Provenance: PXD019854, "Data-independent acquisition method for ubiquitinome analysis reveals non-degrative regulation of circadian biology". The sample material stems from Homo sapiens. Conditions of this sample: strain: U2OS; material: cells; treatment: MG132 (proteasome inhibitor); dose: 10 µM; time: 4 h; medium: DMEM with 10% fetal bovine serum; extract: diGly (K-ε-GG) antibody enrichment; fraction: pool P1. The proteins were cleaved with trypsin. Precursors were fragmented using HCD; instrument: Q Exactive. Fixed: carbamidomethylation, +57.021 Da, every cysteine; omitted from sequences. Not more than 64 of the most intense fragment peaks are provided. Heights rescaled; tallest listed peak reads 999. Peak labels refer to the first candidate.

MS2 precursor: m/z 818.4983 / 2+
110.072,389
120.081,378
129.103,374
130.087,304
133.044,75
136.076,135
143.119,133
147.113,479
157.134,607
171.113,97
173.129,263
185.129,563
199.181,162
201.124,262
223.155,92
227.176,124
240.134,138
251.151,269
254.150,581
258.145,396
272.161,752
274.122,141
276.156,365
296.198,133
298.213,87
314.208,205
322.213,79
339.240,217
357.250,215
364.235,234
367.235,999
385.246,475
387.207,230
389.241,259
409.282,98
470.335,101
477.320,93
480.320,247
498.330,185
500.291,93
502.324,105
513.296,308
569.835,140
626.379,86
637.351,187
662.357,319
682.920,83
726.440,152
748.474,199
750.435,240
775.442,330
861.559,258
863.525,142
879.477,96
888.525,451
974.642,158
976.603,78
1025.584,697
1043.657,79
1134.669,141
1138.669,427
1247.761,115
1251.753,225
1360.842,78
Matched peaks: 110.072 = imm. H, 129.103 = y1-H2O, 130.087 = y1-NH3, 133.044 = imm. C(cam), 147.113 = y1, 157.134 = a2, 173.129 = internal LS-CO, 185.129 = b2, 199.181 = internal II-CO, 201.124 = internal LS, 223.155 = internal LH-CO, 227.176 = internal II, 251.151 = internal LH, 254.150 = b3-H2O, 258.145 = y2-H2O, 272.161 = b3, 274.122 = internal IC, 276.156 = y2, 296.198 = internal LSI-H2O, 314.208 = internal LSI, 357.250 = a4, 364.235 = internal ILH, 367.235 = b4-H2O, 385.246 = b4, 387.207 = internal LIC, 389.241 = y3, 470.335 = a5, 477.320 = internal IILH, 480.320 = b5-H2O, 498.330 = b5, 500.291 = internal LICL, 502.324 = y4, 513.296 = y8++, 569.835 = y9++, 626.379 = y10++, 662.357 = y5, 682.920 = y11++, 726.440 = y12++, 748.474 = b7, 775.442 = y6, 861.559 = b8, 888.525 = y7, 974.642 = b9, 1025.584 = y8, 1134.669 = b10, 1138.669 = y9, 1247.761 = b11, 1251.753 = y10, 1360.842 = b12
Proposed sequence: ALSIILHLICLLEK (very strong, 99%)
Modifications: only the fixed ones
Error: +1.7 ppm
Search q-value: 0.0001
Protein: Protein fem-1 homolog C (FEM1C, Q96JP0)
Location: 441-454
Protein's organism: Homo sapiens
Precursor neutral mass: 1634.982 Da